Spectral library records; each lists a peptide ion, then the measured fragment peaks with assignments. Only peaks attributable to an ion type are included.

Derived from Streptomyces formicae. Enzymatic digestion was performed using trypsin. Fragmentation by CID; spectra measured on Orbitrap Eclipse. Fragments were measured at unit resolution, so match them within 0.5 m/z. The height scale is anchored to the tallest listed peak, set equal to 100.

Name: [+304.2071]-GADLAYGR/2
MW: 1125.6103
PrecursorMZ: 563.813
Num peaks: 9
175.12 8 y1
548.35 97 b3
549.28 11 b3 M+1
554.83 57 parent-H2O 2+
579.32 100 y5
732.44 14 b5
895.46 15 b6
952.48 20 b7
953.50 8 b7 M+1
Confidence in the match: 0.90